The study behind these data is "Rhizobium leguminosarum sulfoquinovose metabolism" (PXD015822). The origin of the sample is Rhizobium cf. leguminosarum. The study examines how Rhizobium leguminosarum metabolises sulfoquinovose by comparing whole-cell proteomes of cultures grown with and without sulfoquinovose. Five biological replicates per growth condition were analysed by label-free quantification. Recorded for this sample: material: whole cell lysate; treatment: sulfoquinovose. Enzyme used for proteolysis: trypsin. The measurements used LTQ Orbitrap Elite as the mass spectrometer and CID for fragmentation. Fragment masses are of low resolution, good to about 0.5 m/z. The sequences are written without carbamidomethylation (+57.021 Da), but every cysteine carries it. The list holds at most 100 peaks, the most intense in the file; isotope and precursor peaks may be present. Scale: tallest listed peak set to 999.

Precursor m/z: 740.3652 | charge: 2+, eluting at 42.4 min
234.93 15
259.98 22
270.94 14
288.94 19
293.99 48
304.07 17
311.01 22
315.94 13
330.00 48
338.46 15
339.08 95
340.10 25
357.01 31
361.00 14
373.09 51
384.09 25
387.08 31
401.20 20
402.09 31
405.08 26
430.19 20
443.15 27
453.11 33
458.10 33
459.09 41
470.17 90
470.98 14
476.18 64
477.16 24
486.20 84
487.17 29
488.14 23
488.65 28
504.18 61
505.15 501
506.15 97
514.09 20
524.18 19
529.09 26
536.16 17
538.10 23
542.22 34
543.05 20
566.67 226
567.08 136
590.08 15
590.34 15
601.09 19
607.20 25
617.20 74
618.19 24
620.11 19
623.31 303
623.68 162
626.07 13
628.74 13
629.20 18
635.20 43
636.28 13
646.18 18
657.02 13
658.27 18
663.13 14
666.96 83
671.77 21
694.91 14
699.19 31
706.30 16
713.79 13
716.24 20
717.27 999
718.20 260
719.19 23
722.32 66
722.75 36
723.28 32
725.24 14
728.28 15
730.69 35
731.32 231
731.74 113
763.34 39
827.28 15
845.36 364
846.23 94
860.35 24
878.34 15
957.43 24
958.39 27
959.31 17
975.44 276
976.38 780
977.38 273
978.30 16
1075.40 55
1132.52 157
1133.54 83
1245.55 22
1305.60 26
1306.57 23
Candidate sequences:
  FSIGVMKPDGSGER: 99%
Modifications: none; Elemental formula: C63H102N18O21S; Theoretical neutral mass: 1478.7188 Da; Share of listed intensity explained: 73%; Backbone bonds with an ion: 11 of 13; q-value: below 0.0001; Observed mass: 1478.716 Da; Residues whose order the peaks leave open: G10-G12
Interpreted peaks:
304.07  y(2)+
387.08  b(4)-H2O+
405.08  b(4)+
476.18  a(5)+
486.20  b(5)-H2O+
504.18  b(5)+
505.15  y(5)+
506.15  y(5)+ isotope
566.67  y(11)++
607.20  a(6)+
617.20  b(6)-H2O+
618.19  b(6)-H2O+ isotope
623.31  y(12)++
635.20  b(6)+
636.28  b(6)+ isotope
666.96  y(13)++
699.19  y(7)-H2O+
717.27  y(7)+
718.20  y(7)+ isotope
731.32  prec-H2O++
763.34  b(7)+
845.36  y(8)+
846.23  y(8)+ isotope
860.35  b(8)+
957.43  b(9)-H2O+
975.44  b(9)+
976.38  y(9)+
977.38  y(9)+ isotope
1075.40  y(10)+
1132.52  y(11)+
1133.54  y(11)+ isotope
1245.55  y(12)+
1305.60  b(13)+
1306.57  b(13)+ isotope